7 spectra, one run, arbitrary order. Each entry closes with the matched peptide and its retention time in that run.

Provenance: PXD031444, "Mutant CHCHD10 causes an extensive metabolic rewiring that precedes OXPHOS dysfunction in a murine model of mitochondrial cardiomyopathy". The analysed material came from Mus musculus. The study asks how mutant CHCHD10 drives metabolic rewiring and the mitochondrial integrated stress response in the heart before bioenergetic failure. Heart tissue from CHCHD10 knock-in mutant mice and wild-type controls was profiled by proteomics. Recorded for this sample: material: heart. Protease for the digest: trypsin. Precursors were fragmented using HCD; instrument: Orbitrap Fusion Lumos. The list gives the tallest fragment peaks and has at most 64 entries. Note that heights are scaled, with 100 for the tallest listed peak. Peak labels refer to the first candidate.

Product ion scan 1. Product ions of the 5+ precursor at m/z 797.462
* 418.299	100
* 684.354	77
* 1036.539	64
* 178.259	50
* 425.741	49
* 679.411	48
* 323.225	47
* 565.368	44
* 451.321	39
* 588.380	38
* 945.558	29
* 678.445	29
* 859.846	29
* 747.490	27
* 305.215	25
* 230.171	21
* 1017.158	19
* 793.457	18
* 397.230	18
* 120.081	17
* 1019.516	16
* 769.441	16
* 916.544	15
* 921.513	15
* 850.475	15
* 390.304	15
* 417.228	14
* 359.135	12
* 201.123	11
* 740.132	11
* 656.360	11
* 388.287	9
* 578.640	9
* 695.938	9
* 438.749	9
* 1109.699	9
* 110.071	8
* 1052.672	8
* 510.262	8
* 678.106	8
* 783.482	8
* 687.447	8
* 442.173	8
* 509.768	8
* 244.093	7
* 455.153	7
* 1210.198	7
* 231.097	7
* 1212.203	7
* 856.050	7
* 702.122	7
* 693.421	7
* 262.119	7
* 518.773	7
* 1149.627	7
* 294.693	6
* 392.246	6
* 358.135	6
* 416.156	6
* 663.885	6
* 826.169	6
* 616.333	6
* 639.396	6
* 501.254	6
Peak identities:
451.321 → y1
588.380 → y2
294.693 → y2^2
687.447 → y3
1017.158 → y10^2
678.445 → y10^3
1052.672 → y11^2
702.122 → y11^3
1109.699 → y12^2
740.132 → y12^3
826.169 → y14^3
859.846 → y15^3
916.544 → y17^3
945.558 → y18^3
418.299 → b1
565.368 → b2
679.411 → b3
793.457 → b4
850.475 → b5
921.513 → b6
1036.539 → b7
1149.627 → b8
1019.516 → b7-NH3
390.304 → a1
201.123 → internal-LS
231.097 → internal-TE
244.093 → internal-EN
262.119 → internal-FN
358.135 → internal-NGAD
110.071 → imm(H)
120.081 → imm(F)
305.215 → cleaved tag
Candidate sequences:
* [+304.2071]-IFNNGADLSGITEENAPLK[+304.2071]LSK[+304.2071]AVHK[+304.2071], 0.90
Retention time: 76.0 min

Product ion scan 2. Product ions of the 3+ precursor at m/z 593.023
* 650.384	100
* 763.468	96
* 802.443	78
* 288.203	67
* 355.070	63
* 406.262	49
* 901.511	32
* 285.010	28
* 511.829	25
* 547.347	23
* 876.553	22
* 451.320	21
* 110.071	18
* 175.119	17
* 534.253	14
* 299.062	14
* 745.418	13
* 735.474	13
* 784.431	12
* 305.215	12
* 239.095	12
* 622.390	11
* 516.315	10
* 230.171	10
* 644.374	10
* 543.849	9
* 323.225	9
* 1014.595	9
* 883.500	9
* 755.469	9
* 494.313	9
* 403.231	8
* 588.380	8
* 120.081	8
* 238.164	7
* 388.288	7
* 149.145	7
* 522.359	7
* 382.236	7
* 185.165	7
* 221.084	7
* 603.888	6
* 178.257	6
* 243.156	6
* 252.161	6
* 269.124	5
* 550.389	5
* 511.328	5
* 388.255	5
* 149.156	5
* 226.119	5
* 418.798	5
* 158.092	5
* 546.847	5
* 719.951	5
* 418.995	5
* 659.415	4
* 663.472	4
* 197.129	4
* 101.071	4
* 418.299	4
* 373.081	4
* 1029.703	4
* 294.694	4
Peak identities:
175.119 → y1
288.203 → y2
403.231 → y3
516.315 → y4
644.374 → y5
745.418 → y6
802.443 → y7
901.511 → y8
1014.595 → y9
406.262 → b1
650.384 → b3
763.468 → b4
876.553 → b5
158.092 → y1-NH3
784.431 → y7-H2O
883.500 → y8-H2O
622.390 → a3
735.474 → a4
101.071 → imm(Q)
120.081 → imm(F)
305.215 → cleaved tag
Candidate sequences:
* [+304.2071]-TPFLLVGTQIDLR, 0.99
Retention time: 95.4 min

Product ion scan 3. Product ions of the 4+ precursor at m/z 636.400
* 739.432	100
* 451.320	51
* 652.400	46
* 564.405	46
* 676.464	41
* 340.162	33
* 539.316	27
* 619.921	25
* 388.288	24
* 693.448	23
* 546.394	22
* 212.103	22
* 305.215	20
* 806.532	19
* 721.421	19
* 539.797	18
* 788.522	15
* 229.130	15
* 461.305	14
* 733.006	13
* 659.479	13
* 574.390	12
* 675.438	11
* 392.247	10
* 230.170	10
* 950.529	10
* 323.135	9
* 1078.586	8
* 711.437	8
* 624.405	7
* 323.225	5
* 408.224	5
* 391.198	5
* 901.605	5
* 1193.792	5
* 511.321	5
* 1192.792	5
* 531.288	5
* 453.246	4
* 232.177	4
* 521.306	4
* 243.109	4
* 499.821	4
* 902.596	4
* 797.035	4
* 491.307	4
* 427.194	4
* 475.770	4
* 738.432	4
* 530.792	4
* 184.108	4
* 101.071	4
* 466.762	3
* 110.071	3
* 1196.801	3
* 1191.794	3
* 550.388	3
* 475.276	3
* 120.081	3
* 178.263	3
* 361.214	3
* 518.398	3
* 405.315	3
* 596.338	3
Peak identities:
451.320 → y1
564.405 → y2
693.448 → y3
806.532 → y4
619.921 → y5^2
676.464 → y6^2
733.006 → y7^2
797.035 → y8^2
392.247 → b1
539.316 → b2
652.400 → b3
739.432 → b4
950.529 → b6
1078.586 → b7
546.394 → y2-H2O
675.438 → y3-H2O
788.522 → y4-H2O
521.306 → b2-H2O
721.421 → b4-H2O
511.321 → a2
624.405 → a3
711.437 → a4
184.108 → internal-PN-CO
212.103 → internal-PN
243.109 → internal-NQ
340.162 → internal-PNQ
427.194 → internal-SPNQ
453.246 → internal-PNQI
659.479 → internal-ILK[+304.2071]
101.071 → imm(Q)
120.081 → imm(F)
305.215 → cleaved tag
Candidate sequences:
* [+304.2071]-SFLSPNQILK[+304.2071]LEIK[+304.2071], 0.99
Retention time: 93.8 min

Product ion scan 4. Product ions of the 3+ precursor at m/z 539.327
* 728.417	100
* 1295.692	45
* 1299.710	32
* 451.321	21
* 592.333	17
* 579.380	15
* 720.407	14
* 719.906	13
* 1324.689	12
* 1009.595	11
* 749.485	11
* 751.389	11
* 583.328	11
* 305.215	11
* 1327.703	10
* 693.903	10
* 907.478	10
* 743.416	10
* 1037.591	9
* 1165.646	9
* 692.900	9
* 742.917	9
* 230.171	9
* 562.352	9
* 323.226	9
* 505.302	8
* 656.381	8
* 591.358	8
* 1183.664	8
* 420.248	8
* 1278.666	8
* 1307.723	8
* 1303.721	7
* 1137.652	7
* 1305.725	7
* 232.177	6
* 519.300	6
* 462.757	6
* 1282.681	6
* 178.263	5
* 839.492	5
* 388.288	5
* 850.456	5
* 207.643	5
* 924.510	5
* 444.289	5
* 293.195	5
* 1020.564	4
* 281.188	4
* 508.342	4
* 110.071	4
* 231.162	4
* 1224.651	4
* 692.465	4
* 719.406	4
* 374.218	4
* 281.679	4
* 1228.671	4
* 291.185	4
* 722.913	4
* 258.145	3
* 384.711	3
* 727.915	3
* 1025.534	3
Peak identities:
451.321 → y1
579.380 → y2
692.465 → y3
749.485 → y4
231.162 → b1^2
384.711 → b3^2
924.510 → b5
462.757 → b5^2
1037.591 → b6
519.300 → b6^2
1165.646 → b7
583.328 → b7^2
562.352 → y2-NH3
281.679 → y2-NH3^2
591.358 → b2-NH3
751.389 → b3-NH3
850.456 → b4-NH3
907.478 → b5-NH3
1020.564 → b6-NH3
1009.595 → a6
1137.652 → a7
305.215 → cleaved tag
Candidate sequences:
* [+304.2071]-RFC[+57.0215]VGLQK[+304.2071], 0.99
Retention time: 45.7 min

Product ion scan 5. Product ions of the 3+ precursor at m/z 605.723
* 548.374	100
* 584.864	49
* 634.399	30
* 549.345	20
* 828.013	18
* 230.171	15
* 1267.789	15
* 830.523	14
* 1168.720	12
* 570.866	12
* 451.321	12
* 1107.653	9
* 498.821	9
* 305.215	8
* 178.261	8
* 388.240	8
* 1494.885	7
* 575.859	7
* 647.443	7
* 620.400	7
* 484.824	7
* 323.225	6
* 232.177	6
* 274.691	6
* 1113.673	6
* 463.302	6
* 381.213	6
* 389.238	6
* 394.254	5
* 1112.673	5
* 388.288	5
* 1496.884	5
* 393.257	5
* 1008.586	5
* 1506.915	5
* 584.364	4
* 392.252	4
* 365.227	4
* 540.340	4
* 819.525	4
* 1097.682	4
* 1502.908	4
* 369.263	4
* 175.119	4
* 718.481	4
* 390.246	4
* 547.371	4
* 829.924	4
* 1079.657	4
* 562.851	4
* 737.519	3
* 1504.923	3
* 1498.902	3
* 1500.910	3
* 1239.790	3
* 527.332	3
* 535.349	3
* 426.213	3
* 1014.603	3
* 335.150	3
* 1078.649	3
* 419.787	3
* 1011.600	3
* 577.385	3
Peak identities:
451.321 → y1
548.374 → y2
274.691 → y2^2
647.443 → y3
718.481 → y4
819.525 → y5
1078.649 → y8
737.519 → b1
369.263 → b1^2
419.787 → b2^2
463.302 → b3^2
498.821 → b4^2
1097.682 → b5
549.345 → b5^2
1168.720 → b6
584.864 → b6^2
1267.789 → b7
634.399 → b7^2
540.340 → b5-H2O^2
575.859 → b6-H2O^2
1239.790 → a7
305.215 → cleaved tag
1079.657 → y8 isotope
Candidate sequences:
* [+304.2071]-K[+304.2071]TSATAVPK[+304.2071], 0.99
Retention time: 26.7 min

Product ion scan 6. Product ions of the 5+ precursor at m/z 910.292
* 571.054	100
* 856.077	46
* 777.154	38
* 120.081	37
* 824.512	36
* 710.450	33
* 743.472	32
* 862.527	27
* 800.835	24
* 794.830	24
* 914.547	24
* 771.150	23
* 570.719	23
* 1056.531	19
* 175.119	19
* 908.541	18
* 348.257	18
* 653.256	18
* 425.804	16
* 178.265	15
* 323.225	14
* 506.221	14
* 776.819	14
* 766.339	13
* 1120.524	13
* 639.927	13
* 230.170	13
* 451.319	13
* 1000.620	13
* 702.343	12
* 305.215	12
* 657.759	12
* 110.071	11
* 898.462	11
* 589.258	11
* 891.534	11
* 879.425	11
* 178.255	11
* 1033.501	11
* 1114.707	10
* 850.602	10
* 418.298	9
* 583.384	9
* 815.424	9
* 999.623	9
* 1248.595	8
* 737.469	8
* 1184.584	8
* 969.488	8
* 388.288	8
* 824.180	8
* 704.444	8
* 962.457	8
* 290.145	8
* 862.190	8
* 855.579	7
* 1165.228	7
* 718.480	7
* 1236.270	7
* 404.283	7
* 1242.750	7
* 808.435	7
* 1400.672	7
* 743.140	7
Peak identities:
175.119 → y1
290.145 → y2
506.221 → y4
653.256 → y5
766.339 → y6
879.425 → y7
418.298 → b1
850.602 → b2
425.804 → b2^2
583.384 → b5^2
639.927 → b6^2
856.077 → b7^2
571.054 → b7^3
657.759 → b9^3
710.450 → b11^3
1114.707 → b12^2
743.472 → b12^3
1165.228 → b13^2
777.154 → b13^3
800.835 → b14^3
1236.270 → b15^2
824.512 → b15^3
862.527 → b16^3
891.534 → b17^3
589.258 → y5-CH4SO
702.343 → y6-CH4SO
815.424 → y7-CH4SO
962.457 → y8-CH4SO
1033.501 → y9-CH4SO
1120.524 → y10-CH4SO
1248.595 → y12-CH4SO
120.081 → imm(F)
305.215 → cleaved tag
Candidate sequences:
* [+304.2071]-LK[+304.2071]PAFIK[+304.2071]PYGTVTAANSSFLTDGASAM[+15.9949]LIM[+15.9949]SEDR, 0.99
Retention time: 85.3 min

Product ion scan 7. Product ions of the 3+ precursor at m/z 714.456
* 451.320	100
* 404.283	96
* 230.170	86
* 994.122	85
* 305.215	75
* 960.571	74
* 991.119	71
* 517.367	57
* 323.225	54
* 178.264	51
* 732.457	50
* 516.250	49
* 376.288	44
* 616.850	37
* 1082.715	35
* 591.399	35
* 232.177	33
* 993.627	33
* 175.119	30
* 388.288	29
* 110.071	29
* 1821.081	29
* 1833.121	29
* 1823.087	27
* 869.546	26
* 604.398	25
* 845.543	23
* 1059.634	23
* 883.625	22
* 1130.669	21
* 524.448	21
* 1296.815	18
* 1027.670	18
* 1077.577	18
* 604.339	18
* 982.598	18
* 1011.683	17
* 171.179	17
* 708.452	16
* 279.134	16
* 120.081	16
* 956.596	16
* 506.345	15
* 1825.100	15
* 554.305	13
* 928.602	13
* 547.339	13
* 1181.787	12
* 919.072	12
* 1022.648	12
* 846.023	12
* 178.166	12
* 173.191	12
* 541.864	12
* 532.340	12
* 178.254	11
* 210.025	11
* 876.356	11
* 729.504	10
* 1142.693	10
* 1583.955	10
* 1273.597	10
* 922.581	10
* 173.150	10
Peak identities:
451.320 → y1
883.625 → y2
1011.683 → y3
506.345 → y3^2
1082.715 → y4
541.864 → y4^2
1181.787 → y5
591.399 → y5^2
1296.815 → y6
869.546 → y10^2
404.283 → b1
517.367 → b2
604.398 → b3
732.457 → b4
845.543 → b5
960.571 → b6
1059.634 → b7
1130.669 → b8
846.023 → b10^2
376.288 → a1
708.452 → precursor-H2O^3
305.215 → cleaved tag
Candidate sequences:
* [+304.2071]-VLSQIDVAQK[+304.2071]K[+304.2071], 0.99
Retention time: 58.8 min